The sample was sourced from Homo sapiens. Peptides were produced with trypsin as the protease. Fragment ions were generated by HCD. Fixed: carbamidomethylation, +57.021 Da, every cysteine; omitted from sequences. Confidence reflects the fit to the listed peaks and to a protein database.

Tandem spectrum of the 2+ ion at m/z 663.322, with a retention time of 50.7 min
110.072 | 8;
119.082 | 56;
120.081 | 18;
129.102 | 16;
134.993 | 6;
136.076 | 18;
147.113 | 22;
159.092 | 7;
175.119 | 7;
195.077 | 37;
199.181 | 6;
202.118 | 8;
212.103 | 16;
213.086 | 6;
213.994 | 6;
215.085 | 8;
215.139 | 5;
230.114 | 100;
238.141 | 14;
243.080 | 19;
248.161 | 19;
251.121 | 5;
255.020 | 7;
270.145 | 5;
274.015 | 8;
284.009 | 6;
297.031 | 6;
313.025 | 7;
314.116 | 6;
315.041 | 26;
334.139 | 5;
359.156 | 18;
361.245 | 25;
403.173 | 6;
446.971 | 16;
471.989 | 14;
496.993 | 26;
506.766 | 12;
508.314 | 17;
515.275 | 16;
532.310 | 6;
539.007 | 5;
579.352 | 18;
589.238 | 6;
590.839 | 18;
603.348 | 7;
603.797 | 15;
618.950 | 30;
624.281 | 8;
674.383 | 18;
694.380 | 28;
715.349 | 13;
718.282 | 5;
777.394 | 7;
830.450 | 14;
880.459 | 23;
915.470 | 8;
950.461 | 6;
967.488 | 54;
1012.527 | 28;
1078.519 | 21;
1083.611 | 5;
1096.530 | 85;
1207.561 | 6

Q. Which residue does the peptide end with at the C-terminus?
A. Lysine, i.e. K.

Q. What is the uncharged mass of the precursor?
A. Mass (neutral) 1324.629 Da, computed as (m/z − 1.00728) × 2.

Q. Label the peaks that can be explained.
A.
  120.081 F immonium
  129.102 y1-18
  147.113 y1
  159.092 W immonium
  202.118 a2
  212.103 b2-18
  213.086 b2-17
  215.139 int. LT
  230.114 b2
  248.161 y2
  334.139 int. N[Deamidated]AF
  359.156 b3
  361.245 y3
  508.314 y4
  579.352 y5
  603.797 y10-18^2
  694.380 y6
  880.459 y7
  950.461 y8-17
  967.488 y8
  1078.519 y9-18
  1096.530 y9
  1207.561 y10-17

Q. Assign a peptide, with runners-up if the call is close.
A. TQESWN[Deamidated]AFLTK
P(correct): 99%

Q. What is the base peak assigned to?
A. The m/z 230.114 peak is b2, meaning the first 2 residues (TQ), charge 1+.

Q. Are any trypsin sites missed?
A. Count: 0.

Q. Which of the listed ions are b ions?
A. b2 and b3.